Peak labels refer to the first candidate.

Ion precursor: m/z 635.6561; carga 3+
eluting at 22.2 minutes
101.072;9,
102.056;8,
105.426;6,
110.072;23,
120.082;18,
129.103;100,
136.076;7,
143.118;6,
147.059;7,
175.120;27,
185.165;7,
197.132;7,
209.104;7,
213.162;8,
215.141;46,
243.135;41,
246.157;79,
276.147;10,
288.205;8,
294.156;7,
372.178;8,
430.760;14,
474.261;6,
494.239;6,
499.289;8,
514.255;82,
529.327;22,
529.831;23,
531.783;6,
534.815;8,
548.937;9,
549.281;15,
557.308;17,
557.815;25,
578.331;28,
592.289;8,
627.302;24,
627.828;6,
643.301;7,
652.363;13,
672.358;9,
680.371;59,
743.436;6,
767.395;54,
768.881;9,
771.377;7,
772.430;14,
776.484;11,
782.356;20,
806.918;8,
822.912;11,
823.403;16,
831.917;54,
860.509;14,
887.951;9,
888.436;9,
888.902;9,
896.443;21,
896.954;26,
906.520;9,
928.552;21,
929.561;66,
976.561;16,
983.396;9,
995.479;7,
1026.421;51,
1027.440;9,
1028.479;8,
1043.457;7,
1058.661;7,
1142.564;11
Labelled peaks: 175.120 y1 | 860.509 y7 | 430.760 y7 2+ | 499.289 y8 2+ | 534.815 y9 2+ | 578.331 y10 2+ | 680.371 y12 2+ | 767.395 y13 2+ | 831.917 y14 2+ | 896.443 y15 2+ | 243.135 b2 | 372.178 b3 | 822.912 y14-H2O 2+ | 823.403 y14-NH3 2+ | 1027.440 b9-H2O | 215.141 a2 | 102.056 immonium E | 110.072 immonium H | 120.082 immonium F | 136.076 immonium Y
Assignment: LEEC(+71.04)GFSAHPIYGVRR [99%]
Calculated monoisotopic mass: 1903.9363 Da
Intensity explained: 35%
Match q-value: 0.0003
Protein: 3-deoxy-D-arabinoheptulosonate-7-phosphate synthase (SAMN02745219_00384, A0A1M6BBX5)
Residues whose order the peaks leave open: G5-F6, P10-R15

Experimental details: The sample under study is from Desulfofundulus sp. TPOSR. Sample details: strain: TPOSR (DSM 110707); genome: GCF_011393055.1; material: cells; treatment: lactate (20 mM) as electron donor; time: mid-exponential phase. For digestion, trypsin was used. MS2 spectra: HCD, acquired on Orbitrap Exploris 480.